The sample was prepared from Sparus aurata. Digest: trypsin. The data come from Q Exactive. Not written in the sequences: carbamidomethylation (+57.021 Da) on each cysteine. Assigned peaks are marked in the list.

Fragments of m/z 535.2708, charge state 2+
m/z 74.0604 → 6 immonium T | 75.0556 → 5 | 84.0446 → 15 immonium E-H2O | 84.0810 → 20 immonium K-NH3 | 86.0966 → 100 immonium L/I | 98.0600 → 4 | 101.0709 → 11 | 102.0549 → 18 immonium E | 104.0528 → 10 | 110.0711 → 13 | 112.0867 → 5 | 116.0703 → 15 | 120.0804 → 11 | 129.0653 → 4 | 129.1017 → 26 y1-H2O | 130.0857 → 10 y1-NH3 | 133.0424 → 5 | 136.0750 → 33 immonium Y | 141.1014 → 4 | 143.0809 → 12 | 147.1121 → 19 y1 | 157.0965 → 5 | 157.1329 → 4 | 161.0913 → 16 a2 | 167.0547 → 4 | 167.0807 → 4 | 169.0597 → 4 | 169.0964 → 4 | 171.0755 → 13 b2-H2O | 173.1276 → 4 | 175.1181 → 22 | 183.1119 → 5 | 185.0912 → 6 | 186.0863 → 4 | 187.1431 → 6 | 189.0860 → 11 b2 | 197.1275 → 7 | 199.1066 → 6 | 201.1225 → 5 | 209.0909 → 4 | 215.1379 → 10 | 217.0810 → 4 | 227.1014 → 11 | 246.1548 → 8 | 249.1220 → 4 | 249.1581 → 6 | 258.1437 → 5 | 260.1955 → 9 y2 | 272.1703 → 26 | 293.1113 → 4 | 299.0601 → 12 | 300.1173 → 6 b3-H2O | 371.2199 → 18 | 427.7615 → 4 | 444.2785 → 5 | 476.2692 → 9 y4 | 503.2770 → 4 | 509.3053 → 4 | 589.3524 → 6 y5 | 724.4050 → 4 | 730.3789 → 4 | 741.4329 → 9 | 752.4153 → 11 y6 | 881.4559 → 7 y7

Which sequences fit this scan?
{"STEYLSELK": "90%"}

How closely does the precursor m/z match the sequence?
Calculated m/z: 535.2742; error: -6.4 ppm.

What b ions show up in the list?
b2.

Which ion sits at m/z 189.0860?
mz=189.0860; ion=b2; description=the first 2 residues (ST), charge 1+